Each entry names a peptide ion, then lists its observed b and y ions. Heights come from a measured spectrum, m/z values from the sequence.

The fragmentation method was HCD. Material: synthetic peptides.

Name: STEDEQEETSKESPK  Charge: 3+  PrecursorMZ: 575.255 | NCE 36
147.113 214 y1
189.087 649 b2
244.166 999 y2
331.198 636 y3
388.711 127 y7 2+
453.232 124 y8 2+
460.240 235 y4
517.754 123 y9 2+
581.783 113 y10 2+
588.335 218 y5
646.304 259 y11 2+
675.367 477 y6
703.818 393 y12 2+
768.339 171 y13 2+
776.415 803 y7
818.863 76 y14 2+
905.457 792 y8
1034.500 743 y9
1162.559 128 y10

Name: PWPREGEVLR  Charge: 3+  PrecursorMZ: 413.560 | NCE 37
175.119 465 y1
284.139 80 b2
288.203 50 y2
387.271 116 y3
429.743 79 y7 2+
478.270 999 y8 2+
571.309 382 y9 2+
573.336 140 y5
702.378 246 y6

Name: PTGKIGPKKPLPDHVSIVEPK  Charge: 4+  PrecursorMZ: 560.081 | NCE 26
147.113 319 y1
187.108 367 y3 2+
199.108 131 b2
244.166 999 y2
373.208 45 y3
390.242 119 b8 2+
443.934 101 b13 3+
444.250 88 y12 3+
454.290 429 b9 2+
454.764 169 y8 2+
472.277 72 y4
489.621 558 b14 3+
512.277 58 y9 2+
522.644 777 b15 3+
551.654 248 b16 3+
559.358 110 b11 2+
589.349 127 b17 3+
622.372 170 b18 3+
665.386 601 b19 3+
665.398 601 b13 2+
665.872 393 y12 2+
672.393 617 y6
680.405 459 y19 3+
714.088 492 y20 3+
729.919 74 y13 2+
733.928 128 b14 2+
771.461 181 y7
779.477 68 b8
908.520 62 y8

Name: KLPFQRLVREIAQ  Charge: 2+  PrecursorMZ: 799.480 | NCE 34
147.076 532 y1
218.114 341 y2
242.186 216 b2
556.830 93 y9 2+
569.864 232 b9 2+
616.341 166 y5
634.385 403 b10 2+
678.891 999 y11 2+
690.927 215 b11 2+
715.410 126 y6
726.446 529 b12 2+
770.467 75 b6
828.494 228 y7
982.620 83 b8
1356.775 98 y11

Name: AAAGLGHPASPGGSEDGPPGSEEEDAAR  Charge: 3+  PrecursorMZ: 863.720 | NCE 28
143.081 66 b2
175.119 57 y1
214.119 68 b3
271.140 41 b4
317.193 78 y3
530.731 150 y10 2+
561.263 57 y5
578.305 83 b7
579.257 999 y11 2+
607.768 139 y12 2+
688.315 41 b16 2+
690.305 59 y6
716.826 92 b17 2+
746.394 48 b9
765.353 54 b18 2+
819.348 123 y7
833.426 154 b10
842.390 77 b20 2+
878.866 102 y18 2+
906.380 138 y8
963.401 228 y9
987.501 50 b12
1044.522 54 b13
1060.454 673 y10
1131.554 59 b14
1157.507 212 y11
1214.528 116 y12
1260.597 53 b15
1329.555 48 y13
1375.624 102 b16
1432.645 274 b17

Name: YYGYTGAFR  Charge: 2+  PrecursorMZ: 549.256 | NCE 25
175.119 8 y1
327.134 197 b2
384.155 102 b3
393.224 8 y3
450.246 90 y4
467.725 52 y8 2+
547.219 9 b4
551.294 203 y5
714.357 72 y6
771.378 999 y7
934.442 163 y8

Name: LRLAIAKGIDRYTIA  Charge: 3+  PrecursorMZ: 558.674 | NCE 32
203.139 157 y2
270.192 37 b2
319.721 35 b6 2+
383.769 42 b7 2+
412.279 160 b8 2+
454.314 241 b4
518.793 130 y9 2+
526.335 64 b10 2+
567.398 481 b5
604.385 57 b11 2+
623.351 93 y5
638.435 845 b6
685.917 69 b12 2+
736.441 549 b13 2+
738.378 267 y6
766.530 112 b7
792.983 141 b14 2+
823.551 42 b8
851.462 145 y7
908.484 999 y8
1036.579 109 y9

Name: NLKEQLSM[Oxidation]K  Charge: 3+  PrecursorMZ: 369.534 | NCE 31
147.113 238 y1
191.094 23 y3 2+
228.134 20 b2
294.148 189 y2
381.180 999 y3
440.234 185 y7 2+
485.272 18 b4
494.264 153 y4
613.330 21 b5
622.323 21 y5
751.365 129 y6

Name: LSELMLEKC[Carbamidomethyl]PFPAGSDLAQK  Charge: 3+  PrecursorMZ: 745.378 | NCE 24
147.113 16 y1
201.123 57 b2
275.171 15 y2
330.166 132 b3
346.208 20 y3
443.250 83 b4
443.735 565 y9 2+
459.293 40 y4
517.269 11 y10 2+
552.775 58 b9 2+
565.796 36 y11 2+
574.291 86 b5
601.301 50 b10 2+
645.811 42 y12 2+
661.352 147 y6
674.836 80 b11 2+
687.375 43 b6
709.858 86 y13 2+
718.373 139 y7
723.362 19 b12 2+
774.380 139 y14 2+
789.410 115 y8
816.417 33 b7
830.907 244 b15 2+
830.922 244 y15 2+
886.463 999 y9
896.442 240 y16 2+
944.512 27 b8
952.984 98 y17 2+
1017.505 71 y18 2+
1033.531 28 y10
1061.021 41 y19 2+
1104.543 149 b9
1130.584 71 y11
1290.615 18 y12
1348.664 119 b11